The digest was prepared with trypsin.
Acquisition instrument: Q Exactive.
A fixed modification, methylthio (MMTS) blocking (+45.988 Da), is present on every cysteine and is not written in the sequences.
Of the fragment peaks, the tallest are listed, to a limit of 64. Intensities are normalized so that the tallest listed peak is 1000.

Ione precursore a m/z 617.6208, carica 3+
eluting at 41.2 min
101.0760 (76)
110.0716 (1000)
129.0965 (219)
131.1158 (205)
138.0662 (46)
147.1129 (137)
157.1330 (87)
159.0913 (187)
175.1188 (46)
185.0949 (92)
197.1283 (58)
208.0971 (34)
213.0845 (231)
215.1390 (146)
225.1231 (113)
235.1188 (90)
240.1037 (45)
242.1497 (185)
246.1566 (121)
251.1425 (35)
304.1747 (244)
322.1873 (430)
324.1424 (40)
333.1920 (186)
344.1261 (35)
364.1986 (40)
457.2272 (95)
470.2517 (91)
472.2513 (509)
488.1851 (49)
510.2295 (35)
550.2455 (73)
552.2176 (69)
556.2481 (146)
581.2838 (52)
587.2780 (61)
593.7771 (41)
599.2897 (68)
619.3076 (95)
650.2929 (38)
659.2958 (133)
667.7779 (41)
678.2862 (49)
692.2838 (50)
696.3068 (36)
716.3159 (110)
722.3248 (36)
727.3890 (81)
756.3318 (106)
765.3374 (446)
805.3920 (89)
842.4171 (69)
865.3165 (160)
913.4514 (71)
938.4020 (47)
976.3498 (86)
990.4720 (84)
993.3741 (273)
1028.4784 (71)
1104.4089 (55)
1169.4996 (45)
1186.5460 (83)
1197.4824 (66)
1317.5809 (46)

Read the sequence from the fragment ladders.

Precursor neutral mass is 1849.841 Da (m/z 617.6208, charge state 3+).

Here is the y series, read from the C-terminus and starting from water plus a proton (19.018):
y1 147.1129: +128.0951 = K
y2 333.1920: +186.0791 = W
y3 470.2517: +137.0597 = H
y4 599.2897: +129.0380 = E
y5 727.3890: +128.0993 = K
y6 842.4171: +115.0281 = D
y7 913.4514: +71.0343 = A
y8 1028.4784: +115.0270 = D
y10 1186.5460: +158.0676 = a mass that would fit A + S, or G + T
y11 1317.5809: +131.0349 = M
From the final y ion to the full peptide (MH+): 533.27 = residues left unassigned

Stepping through the b ions from the N-terminus, beginning from a proton (1.007):
b? 322.1873: +321.1800 = residues left unassigned
b? 722.3248: +400.1375 = residues left unassigned
b? 938.4020: +216.0772 = a mass that would fit D + T, or E + S

Between the cleavages of b 322.1873 and y 1317.5809, by the precursor mass: 212.09 = a mass that would fit D + P
Between the cleavages of b 722.3248 and y 1186.5460, by the precursor mass: 57.02 = G
Between the cleavages of b 722.3248 and y 1028.4784, by the precursor mass: 101.05 = T

Combined: [321.1800][212.09]MGTDADKEHWK. These steps give only the mass of each gap.

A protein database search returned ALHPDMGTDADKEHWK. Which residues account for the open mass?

ALH weighs 321.180, for the gap of 321.1800.
PD weighs 212.080, for the gap of 212.09.
Peptide mass: 1849.842 Da (calculated).

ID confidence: 99%
What each peak is:
ion	m/z
y1	147.1129
y2	333.1920
y3	470.2517
y4	599.2897
y5	727.3890
y5^2	364.1986
y6	842.4171
y7	913.4514
y7^2	457.2272
y8	1028.4784
y10	1186.5460
y10^2	593.7771
y11	1317.5809
y11^2	659.2958
y13^2	765.3374
y14^3	556.2481
b3	322.1873
b7	722.3248
b9	938.4020
y4-H2O	581.2838
y11-H2O^2	650.2929
y13-H2O^2	756.3318
b3-H2O	304.1747
a2	157.1330
int PD	213.0845
int HP	235.1188
int HW	324.1424
int PDM	344.1261
int DKEH	510.2295
Imm-H	110.0716
Imm-W	159.0913